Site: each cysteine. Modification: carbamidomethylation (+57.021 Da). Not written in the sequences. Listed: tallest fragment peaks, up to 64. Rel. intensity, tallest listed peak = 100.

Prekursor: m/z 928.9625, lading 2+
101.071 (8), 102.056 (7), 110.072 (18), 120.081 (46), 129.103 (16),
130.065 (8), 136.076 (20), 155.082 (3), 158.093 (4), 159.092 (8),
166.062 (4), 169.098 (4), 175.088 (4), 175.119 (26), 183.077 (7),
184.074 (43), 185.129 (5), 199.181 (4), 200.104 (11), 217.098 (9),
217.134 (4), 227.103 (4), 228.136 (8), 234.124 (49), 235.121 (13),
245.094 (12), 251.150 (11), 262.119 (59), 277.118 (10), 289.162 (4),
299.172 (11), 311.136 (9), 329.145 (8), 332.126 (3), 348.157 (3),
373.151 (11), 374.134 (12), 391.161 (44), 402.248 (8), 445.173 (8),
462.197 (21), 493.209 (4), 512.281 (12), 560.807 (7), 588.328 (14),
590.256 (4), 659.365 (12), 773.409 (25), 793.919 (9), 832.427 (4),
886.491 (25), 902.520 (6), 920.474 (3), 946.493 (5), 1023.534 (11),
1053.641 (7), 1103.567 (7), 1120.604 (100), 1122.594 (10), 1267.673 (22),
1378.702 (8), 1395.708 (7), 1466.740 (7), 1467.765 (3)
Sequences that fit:
  NFEAQFPHLNAWLNR [high]
Chemical formula: C86H121N25O22 | Precursor mass error: -0.7 ppm | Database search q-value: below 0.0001 | Protein's organism: Neurospora crassa
Interpreted peaks:
- y1+ +R, 175.119
- y2+ +N, 289.162
- y3+ +L, 402.248
- y4+ +W, 588.328
- y5+ +A, 659.365
- y6+ +N, 773.409
- y7+ +L, 886.491
- y8+ +H, 1023.534
- y8++, 512.281
- y9+ +P, 1120.604
- y9++, 560.807
- y10+ +F, 1267.673
- y11+ +Q, 1395.708
- y12+ +A, 1466.740
- b2+ +NF, 262.119
- b3+ +E, 391.161
- b4+ +A, 462.197
- b5+ +Q, 590.256
- y1-NH3+, 158.093
- y9-NH3+, 1103.567
- y11-NH3+, 1378.702
- b2-NH3+, 245.094
- b3-H2O+, 373.151
- b3-NH3+, 374.134
- b4-NH3+, 445.173
- a2+, 234.124
- internal AQ, 200.104
- internal LN, 228.136
- internal PH, 235.121
- internal HL, 251.150
- internal FE, 277.118
- internal LNA, 299.172
- internal EAQ-H2O, 311.136
- internal EAQ, 329.145
- internal FEA, 348.157
- immonium Q, 101.071
- immonium E, 102.056
- immonium H, 110.072
- immonium F, 120.081
- immonium W, 159.092

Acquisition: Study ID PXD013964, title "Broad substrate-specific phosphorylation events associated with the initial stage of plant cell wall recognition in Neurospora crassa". Organism: Neurospora crassa. The sample was digested using trypsin. Mass spectrometer used: Q Exactive.